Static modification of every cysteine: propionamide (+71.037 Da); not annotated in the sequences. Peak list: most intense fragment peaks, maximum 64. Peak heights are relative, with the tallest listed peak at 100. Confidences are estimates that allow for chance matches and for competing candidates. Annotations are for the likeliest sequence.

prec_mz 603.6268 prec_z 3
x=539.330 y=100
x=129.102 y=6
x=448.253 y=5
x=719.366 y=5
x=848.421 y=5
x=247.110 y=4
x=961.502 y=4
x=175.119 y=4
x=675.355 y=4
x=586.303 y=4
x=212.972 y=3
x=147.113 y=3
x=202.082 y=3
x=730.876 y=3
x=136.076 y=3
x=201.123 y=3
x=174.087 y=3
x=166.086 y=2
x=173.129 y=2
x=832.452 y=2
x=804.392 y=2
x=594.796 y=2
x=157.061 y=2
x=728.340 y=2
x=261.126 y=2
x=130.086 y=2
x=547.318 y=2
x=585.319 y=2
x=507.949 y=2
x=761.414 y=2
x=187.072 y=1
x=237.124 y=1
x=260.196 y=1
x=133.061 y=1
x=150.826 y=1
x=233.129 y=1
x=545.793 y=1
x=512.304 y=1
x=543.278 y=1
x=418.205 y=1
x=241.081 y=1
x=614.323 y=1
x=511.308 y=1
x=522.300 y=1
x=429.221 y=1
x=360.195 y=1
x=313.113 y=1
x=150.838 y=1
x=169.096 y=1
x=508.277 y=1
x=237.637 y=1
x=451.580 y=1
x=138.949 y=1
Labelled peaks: immonium Y (136.08); a2 (174.09); y1 (175.12); b2 (202.08); b3-H2O (313.11); y7++ (360.20); y4 (448.25); y5 (547.32); y12++ (675.36); y7 (719.37); y13-H2O++ (730.88); y14++ (804.39); y8 (832.45); y9 (961.50)
Best candidate: NSEEPYKEIDGVATTR
Confidence: 0.99
Formula: C76H121N21O30
Mass error: -0.1 ppm
Protein: Receptor-type tyrosine-protein phosphatase delta (PTPRD, A0A3Q1LUB1)
Location: 362-377
Protein's organism: Bos taurus
Precursor neutral mass: 1807.859 Da

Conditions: Sampled organism(s): Bos taurus. The sample: strain: German Holstein; material: kidney cortex and medulla; medium: total mixed ration, 15% crude protein. Proteins were cut into peptides with trypsin. Tandem mass spectra were obtained on Q Exactive HF.